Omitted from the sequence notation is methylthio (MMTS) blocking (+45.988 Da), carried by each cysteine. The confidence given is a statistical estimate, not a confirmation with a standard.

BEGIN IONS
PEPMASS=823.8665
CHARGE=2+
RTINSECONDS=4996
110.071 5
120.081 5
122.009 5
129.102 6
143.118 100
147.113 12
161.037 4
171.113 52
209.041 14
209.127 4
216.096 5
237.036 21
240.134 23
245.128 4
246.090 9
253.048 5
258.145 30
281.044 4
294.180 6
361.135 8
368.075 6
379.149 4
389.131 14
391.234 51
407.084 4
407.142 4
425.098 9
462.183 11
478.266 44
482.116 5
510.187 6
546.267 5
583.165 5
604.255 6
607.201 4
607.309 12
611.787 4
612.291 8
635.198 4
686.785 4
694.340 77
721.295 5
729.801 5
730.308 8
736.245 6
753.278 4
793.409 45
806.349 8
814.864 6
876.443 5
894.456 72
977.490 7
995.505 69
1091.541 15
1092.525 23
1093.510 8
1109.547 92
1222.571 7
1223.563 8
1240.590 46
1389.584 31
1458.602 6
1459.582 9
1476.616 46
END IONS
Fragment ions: y_1 at 147.113 | y_2 at 294.180 | y_3 at 391.234 | y_4 at 478.266 | y_5 at 607.309 | y_6 at 694.340 | y_7 at 793.409 | y_8 at 894.456 | y_9 at 995.505 | y_10 at 1109.547 | y_11 at 1240.590 | y_12 at 1389.584 | y_13 at 1476.616 | b_2 at 171.113 | b_3 at 258.145 | b_4 at 407.142 | b_7 at 753.278 | y_1-H2O at 129.102 | y_8-H2O at 876.443 | y_9-H2O at 977.490 | y_10-H2O at 1091.541 | y_10-NH3 at 1092.525 | y_10-H2O 2+ at 546.267 | y_11-H2O at 1222.571 | y_11-NH3 at 1223.563 | y_11-H2O 2+ at 611.787 | y_12-NH3 2+ at 686.785 | y_13-H2O at 1458.602 | y_13-NH3 at 1459.582 | y_13-H2O 2+ at 729.801 | b_3-H2O at 240.134 | b_4-H2O at 389.131 | b_6-NH3 at 635.198 | b_7-NH3 at 736.245 | a_2 at 143.118 | a_4 at 379.149 | precursor-H2O 2+ at 814.864 | int SC-CO at 209.041 | int NT at 216.096 | int SC at 237.036 | int PF at 245.128 | int MN at 246.090 | int CM-CO at 253.048 | int CM at 281.044 | int SCM at 368.075 | int SCMN at 482.116 | F immonium at 120.081 | y_13-H2O 2+ isotope at 730.308
Potential peptides:
* GISCMNTTVSESPFK, firm, 99%
Cleavages seen: 13 of 14 | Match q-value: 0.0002 | Species: Rattus norvegicus | Precursor neutral mass: 1645.718 Da | Stretches of unproven order: G1-I2

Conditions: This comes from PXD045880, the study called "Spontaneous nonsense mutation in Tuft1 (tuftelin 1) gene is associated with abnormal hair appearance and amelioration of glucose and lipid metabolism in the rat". Source organism: Rattus norvegicus. Experimental condition: strain: BXH6 recombinant inbred; material: liver; genotype: wild type. The sample was digested using trypsin. Fragmentation was carried out by HCD, with Orbitrap Exploris 480 as the instrument.